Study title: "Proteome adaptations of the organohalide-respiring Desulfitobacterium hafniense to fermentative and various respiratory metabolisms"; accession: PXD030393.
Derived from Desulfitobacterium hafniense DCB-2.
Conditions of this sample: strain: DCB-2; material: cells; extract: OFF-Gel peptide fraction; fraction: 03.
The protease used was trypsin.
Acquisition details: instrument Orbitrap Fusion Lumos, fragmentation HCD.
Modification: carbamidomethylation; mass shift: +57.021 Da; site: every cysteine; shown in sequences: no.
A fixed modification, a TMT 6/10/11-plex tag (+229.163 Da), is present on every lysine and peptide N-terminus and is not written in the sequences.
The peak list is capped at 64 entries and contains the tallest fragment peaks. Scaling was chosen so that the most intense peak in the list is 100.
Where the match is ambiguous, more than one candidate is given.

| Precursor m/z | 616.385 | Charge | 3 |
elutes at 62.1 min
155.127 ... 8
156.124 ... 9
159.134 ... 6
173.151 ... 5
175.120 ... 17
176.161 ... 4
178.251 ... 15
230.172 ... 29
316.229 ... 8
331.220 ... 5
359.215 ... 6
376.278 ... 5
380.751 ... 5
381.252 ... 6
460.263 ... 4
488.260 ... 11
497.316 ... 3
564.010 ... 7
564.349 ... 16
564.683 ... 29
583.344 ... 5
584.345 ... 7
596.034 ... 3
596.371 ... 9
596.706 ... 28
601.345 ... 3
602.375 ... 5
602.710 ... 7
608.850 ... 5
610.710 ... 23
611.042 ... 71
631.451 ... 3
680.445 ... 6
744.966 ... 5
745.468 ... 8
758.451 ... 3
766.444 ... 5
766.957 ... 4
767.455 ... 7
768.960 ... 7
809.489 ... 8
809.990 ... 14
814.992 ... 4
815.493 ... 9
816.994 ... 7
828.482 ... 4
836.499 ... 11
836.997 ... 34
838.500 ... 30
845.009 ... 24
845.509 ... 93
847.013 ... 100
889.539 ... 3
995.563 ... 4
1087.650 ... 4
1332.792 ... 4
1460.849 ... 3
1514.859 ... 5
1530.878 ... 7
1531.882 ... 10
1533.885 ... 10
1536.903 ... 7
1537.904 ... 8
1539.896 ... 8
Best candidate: EEIKEEVKR
Match probability: 0.99
Modifications: only the fixed ones
Chemical formula: C73[13C]12H146N17[15N]3O24
Calculated mass: 1846.1132 Da
Cleavages seen: 7 of 8
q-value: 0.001
Taxon: Desulfitobacterium hafniense
Annotated peaks:
m/z 175.120: y1+
m/z 230.172: cleaved tag
m/z 316.229: y3++
m/z 331.220: a1+
m/z 359.215: b1+
m/z 380.751: y4++
m/z 460.263: a2+
m/z 488.260: b2+
m/z 601.345: b3+
m/z 608.850: b6++
m/z 610.710: precursor-NH3+++
m/z 631.451: y3+
m/z 680.445: y7++
m/z 744.966: y8++
m/z 745.468: y8++ 13C
m/z 889.539: y5+
m/z 1087.650: b5+